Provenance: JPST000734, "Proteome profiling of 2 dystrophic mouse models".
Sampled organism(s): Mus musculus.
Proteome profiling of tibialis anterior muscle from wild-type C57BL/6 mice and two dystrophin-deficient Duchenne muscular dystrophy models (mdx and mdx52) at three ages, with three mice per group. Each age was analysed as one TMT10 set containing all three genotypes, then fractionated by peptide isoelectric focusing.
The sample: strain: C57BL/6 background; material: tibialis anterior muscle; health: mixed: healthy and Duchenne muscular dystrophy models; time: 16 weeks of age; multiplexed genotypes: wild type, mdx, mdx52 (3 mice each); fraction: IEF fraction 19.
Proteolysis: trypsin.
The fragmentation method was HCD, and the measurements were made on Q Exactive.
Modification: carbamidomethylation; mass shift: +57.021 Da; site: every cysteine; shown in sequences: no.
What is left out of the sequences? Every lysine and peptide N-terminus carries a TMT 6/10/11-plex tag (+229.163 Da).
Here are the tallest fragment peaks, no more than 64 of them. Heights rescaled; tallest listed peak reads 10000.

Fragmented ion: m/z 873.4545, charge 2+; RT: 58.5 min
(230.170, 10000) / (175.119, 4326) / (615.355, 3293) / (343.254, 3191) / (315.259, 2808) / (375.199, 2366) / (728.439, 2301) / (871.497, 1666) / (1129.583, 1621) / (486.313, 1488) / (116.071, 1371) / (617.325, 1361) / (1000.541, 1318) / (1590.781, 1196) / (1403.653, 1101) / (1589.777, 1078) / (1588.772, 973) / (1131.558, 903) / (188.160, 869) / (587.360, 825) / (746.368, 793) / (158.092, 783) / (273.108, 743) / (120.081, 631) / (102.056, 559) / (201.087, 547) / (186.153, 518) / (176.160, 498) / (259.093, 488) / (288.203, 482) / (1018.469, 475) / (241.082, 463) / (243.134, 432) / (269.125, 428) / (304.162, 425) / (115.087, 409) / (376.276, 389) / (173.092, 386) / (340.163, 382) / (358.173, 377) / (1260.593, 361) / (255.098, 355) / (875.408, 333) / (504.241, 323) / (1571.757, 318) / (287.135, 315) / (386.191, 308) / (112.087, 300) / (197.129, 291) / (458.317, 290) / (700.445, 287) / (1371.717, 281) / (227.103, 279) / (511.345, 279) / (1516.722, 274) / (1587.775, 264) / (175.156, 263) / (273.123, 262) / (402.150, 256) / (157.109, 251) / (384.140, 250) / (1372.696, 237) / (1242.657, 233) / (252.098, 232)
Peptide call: IE[+14.0157]ELE[+14.0157]EEIEAER
Estimated probability: 0.45
Could also be: IE[+14.0157]ELE[+14.0157]EELEAER (0.45)
Peak annotations, assuming the first:
* 230.170 = tag ion
* 175.119 = y1
* 615.355 = b3
* 343.254 = b1
* 315.259 = a1
* 375.199 = y3
* 728.439 = b4
* 871.497 = b5
* 1129.583 = b7
* 486.313 = b2
* 617.325 = y5
* 1000.541 = b6
* 1403.653 = y11
* 1131.558 = y9
* 587.360 = a3
* 746.368 = y6
* 158.092 = y1-NH3
* 273.108 = int E[+14.0157]E
* 102.056 = immonium E
* 201.087 = int EA
* 259.093 = int EE
* 1018.469 = y8
* 241.082 = int EE-H2O
* 243.134 = int EL
* 304.162 = y2
* 173.092 = int EA-CO
* 358.173 = y3-NH3
* 1260.593 = y10
* 255.098 = int E[+14.0157]E-H2O
* 875.408 = y7
* 504.241 = y4
* 287.135 = y2-NH3
* 386.191 = int E[+14.0157]EL
* 112.087 = immonium R-NH3
* 458.317 = a2
* 700.445 = a4
* 1371.717 = b9
* 402.150 = int E[+14.0157]EE
* 157.109 = y1-H2O
* 384.140 = int E[+14.0157]EE-H2O
* 1242.657 = b8